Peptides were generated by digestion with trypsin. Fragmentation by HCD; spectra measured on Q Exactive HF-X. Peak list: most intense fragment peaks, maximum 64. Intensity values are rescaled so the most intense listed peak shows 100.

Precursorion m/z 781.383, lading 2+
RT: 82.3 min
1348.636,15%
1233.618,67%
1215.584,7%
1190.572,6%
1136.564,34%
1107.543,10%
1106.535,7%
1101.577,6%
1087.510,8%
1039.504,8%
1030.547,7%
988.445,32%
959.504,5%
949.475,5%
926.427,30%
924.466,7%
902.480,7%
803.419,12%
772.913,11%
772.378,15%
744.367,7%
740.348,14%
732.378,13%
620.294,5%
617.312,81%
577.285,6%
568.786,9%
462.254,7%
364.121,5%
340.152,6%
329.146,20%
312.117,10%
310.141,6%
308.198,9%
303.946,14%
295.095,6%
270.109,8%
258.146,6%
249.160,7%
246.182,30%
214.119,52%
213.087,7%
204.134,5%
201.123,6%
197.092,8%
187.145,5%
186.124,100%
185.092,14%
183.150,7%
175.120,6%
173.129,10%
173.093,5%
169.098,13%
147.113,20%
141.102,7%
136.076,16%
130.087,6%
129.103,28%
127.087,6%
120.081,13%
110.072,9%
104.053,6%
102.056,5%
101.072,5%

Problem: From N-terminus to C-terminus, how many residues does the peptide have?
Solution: It contains 13 residues.

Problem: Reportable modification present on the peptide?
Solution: Negative.

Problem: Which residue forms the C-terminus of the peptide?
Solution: K, that is, lysine.

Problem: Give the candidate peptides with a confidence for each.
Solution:
1) NVDPPIWYDTDVK: 99%

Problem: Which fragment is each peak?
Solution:
m/z 186.124: a2
m/z 617.312: y10++
m/z 1233.618: y10
m/z 214.119: b2
m/z 1136.564: y9
m/z 246.182: y2
m/z 926.427: y7
m/z 129.103: y1-H2O
m/z 329.146: b3
m/z 147.113: y1
m/z 136.076: imm(Y)
m/z 1348.636: y11
m/z 772.378: prec-H2O++
m/z 740.348: y6
m/z 185.092: DP-CO internal
m/z 312.117: b3-NH3
m/z 308.198: PPI internal
m/z 568.786: y9++
m/z 197.092: b2-NH3
m/z 1039.504: y8
m/z 462.254: y4
m/z 213.087: DP internal
m/z 130.087: y1-NH3
m/z 577.285: y5
m/z 310.141: DPP internal

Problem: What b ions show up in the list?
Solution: b2 and b3.

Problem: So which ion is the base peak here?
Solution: The signal at m/z 186.124 is annotated a2: the first 2 residues (NV), charge 1+, minus CO.

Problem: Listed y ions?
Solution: y1, y2, y4, y5, y6, y7, y8, y9, y10 and y11.

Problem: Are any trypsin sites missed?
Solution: It has none.